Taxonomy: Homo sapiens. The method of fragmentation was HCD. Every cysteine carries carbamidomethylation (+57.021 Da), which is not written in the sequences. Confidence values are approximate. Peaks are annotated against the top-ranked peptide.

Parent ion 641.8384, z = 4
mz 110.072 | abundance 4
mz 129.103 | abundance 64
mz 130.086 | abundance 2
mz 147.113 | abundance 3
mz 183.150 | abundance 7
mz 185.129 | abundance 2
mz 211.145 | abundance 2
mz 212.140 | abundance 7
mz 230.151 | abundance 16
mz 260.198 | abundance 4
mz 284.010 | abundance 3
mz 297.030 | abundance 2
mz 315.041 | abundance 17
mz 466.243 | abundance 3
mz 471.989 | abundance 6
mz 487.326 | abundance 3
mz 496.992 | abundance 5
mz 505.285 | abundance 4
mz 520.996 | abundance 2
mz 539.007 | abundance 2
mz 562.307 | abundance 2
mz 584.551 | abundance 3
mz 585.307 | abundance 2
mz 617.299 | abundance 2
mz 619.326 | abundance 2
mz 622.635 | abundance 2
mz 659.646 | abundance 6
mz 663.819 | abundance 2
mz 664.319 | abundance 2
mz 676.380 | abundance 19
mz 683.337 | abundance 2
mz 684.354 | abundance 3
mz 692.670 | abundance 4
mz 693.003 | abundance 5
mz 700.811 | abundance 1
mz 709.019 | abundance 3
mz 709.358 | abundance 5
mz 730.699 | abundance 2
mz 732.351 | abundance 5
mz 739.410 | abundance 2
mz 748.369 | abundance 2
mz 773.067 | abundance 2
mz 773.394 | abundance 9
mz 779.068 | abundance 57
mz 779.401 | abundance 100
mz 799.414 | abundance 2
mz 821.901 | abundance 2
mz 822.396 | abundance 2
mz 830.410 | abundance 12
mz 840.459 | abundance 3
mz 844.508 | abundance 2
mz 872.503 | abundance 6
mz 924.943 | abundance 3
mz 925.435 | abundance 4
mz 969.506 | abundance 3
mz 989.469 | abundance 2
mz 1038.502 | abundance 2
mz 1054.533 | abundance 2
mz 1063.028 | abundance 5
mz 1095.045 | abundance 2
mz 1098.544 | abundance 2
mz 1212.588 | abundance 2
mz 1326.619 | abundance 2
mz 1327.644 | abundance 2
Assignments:
110.072 imm H
129.103 y1-H2O
130.086 y1-NH3
147.113 y1
212.140 b2-H2O
230.151 b2
260.198 y2
466.243 PRPD internal
487.326 y4
584.551 y20^4+
663.819 y11^2+
664.319 y11^2+ iso1
676.380 PIPRPD internal
709.019 y18^3+
709.358 y18^3+ iso1
732.351 y12^2+
739.410 y6
779.068 y20^3+
779.401 y20^3+ iso1
821.901 y14-NH3^2+
822.396 y14-NH3^2+ iso1
830.410 y14^2+
840.459 y7
969.506 y8
1063.028 y18^2+
1098.544 y9
1212.588 y10
Interpretation: TKPIPRPDPVHNNEETHDQVLK
Conf.: high, 99%
Modifications: none
Formula: C111H178N34O36
Error: +4.0 ppm
Intensity explained: 72%
Bond coverage: 13 of 21
From protein: Large ribosomal subunit protein mL42 (MRPL42, Q9Y6G3)
Neutral mass: 2563.324 Da